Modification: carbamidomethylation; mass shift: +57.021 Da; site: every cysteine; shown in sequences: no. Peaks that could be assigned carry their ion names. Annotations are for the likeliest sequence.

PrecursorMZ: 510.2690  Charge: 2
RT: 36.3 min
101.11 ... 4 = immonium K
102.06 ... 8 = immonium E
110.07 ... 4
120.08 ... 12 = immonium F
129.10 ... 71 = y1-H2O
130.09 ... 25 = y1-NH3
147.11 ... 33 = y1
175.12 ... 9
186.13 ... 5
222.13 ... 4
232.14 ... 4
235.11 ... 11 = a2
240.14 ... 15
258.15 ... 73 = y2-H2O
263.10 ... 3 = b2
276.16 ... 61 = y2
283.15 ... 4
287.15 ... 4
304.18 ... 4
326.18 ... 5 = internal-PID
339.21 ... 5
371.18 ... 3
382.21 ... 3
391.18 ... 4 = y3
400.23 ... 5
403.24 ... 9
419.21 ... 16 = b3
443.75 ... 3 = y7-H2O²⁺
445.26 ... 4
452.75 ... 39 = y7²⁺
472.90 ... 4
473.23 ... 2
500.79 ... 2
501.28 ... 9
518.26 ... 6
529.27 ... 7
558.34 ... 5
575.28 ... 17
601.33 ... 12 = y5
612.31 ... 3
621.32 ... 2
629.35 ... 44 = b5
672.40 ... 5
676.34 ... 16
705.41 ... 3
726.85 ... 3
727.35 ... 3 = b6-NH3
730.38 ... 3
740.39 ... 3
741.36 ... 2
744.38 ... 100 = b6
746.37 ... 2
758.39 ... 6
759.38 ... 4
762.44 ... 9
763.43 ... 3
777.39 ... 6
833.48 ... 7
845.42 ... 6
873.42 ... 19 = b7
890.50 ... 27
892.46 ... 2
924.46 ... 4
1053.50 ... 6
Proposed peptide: DFRPIDEK
Estimated probability: 0.50
Not ruled out: DFRPLDEK (0.50)
The I/L forms fit the peaks equally well.
Observed mass: 1018.523 Da
Likely interfering peptide: KGAGFINVGR, 2+, precursor 509.80. Ions: y1 175.12, b2 186.13, y2 232.14, y4 445.26, y5 558.34, y6 705.41, y7 762.44, y8 833.48, y9 890.50

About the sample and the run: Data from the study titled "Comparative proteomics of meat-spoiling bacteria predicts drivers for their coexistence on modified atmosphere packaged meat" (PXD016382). The sample: material: bacterial cells; medium: meat simulation medium; time: exponential growth phase. Enzymatic digestion was performed using trypsin. The mass spectrometer used was Q Exactive HF-X, with HCD as the fragmentation method.